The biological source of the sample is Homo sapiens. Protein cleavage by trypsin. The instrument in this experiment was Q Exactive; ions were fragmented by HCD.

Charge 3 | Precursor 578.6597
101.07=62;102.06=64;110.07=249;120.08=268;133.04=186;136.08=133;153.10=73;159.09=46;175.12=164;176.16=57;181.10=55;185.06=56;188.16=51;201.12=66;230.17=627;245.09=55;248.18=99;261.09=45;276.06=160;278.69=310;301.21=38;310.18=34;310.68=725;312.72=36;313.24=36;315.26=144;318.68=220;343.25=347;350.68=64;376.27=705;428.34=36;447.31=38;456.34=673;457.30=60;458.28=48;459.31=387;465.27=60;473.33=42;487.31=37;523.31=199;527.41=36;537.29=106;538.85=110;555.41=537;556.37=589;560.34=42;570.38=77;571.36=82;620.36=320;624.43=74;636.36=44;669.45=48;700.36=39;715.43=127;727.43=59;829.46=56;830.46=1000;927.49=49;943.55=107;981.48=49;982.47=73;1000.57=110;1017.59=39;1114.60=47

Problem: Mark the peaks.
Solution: 376.27 y1, 523.31 y2, 620.36 y3, 310.68 y3^2, 343.25 b1, 456.34 b2, 555.41 b3, 715.43 b4, 830.46 b5, 943.55 b6, 1000.57 b7, 1114.60 b8, 459.31 y2-64, 556.37 y3-64, 278.69 y3-64^2, 727.43 y5-64, 315.26 a1, 428.34 a2, 527.41 a3, 245.09 int(PM(ox)), 276.06 int(C(cam)D), 133.04 immonium C(cam), 230.17 intact tag

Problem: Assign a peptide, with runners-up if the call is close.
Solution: (tmt)-LLVC(cam)DLGNPM(ox)K(tmt)
ID confidence: 99%
Other contenders: none in contention

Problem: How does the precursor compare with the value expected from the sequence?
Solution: Against the calculated m/z of 578.6613, the error is -2.8 ppm.